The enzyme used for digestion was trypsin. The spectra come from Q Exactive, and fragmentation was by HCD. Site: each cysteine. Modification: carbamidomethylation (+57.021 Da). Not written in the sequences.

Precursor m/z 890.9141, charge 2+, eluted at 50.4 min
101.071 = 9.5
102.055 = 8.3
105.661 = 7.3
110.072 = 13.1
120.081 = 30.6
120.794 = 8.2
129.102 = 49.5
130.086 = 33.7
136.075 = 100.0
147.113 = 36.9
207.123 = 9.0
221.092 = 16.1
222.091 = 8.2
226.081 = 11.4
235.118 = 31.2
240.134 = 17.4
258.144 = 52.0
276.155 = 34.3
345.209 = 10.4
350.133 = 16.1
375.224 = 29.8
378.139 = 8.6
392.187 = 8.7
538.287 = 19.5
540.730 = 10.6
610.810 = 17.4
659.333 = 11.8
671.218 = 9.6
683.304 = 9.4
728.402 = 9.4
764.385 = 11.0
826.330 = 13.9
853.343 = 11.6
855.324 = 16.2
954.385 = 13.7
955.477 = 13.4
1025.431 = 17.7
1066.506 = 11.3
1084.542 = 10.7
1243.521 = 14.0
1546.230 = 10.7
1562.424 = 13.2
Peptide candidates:
- YGENPHQQAAFYVEK | secure, 99%
Precursor error: -4.5 ppm
Explained intensity: 67%
Bonds covered: 9 of 14
Precursor neutral mass: 1779.814 Da
Order taken from the database: Y1-G2, H6-Q7, Q8-F11
Assignments: 136.075 [imm Y]; 258.144 [y2-H2O]; 129.102 [y1-H2O]; 147.113 [y1]; 276.155 [y2]; 130.086 [y1-NH3]; 235.118 [int PH]; 120.081 [imm F]; 375.224 [y3]; 538.287 [y4]; 610.810 [y10 2+]; 350.133 [b3]; 221.092 [b2]; 955.477 [y8]; 110.072 [imm H]; 659.333 [y11 2+]; 101.071 [imm Q]; 207.123 [int PH-CO]; 102.055 [imm E]